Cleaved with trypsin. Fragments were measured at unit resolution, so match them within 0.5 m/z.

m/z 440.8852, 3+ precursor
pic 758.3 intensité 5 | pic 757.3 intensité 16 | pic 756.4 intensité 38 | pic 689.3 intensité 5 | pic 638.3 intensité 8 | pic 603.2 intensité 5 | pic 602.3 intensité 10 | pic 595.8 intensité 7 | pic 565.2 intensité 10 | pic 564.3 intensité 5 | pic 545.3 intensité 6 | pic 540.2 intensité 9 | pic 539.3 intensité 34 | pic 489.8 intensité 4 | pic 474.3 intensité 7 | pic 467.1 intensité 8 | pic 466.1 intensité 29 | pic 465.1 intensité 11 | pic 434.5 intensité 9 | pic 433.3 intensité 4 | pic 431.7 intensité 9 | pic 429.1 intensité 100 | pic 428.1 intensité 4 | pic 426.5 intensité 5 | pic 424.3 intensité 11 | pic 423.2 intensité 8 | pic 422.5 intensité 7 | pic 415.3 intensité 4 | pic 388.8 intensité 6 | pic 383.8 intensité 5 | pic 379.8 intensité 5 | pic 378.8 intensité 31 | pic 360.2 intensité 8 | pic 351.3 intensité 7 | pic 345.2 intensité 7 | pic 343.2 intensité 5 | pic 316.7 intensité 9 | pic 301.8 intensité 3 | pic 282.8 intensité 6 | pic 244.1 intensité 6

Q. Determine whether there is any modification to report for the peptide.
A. Yes - carbamidomethylation on C3.

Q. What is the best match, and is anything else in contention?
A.
* VRC(+57.02)ESSGAMVPK, probability 99%

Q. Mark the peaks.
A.
244.1,y2
301.8,y6++
316.7,b5++
343.2,y3
345.2,y7++
360.2,b6++
424.3,b8++
474.3,y4
489.8,b9++
539.3,b10++
602.3,y6
603.2,y6 13C
689.3,y7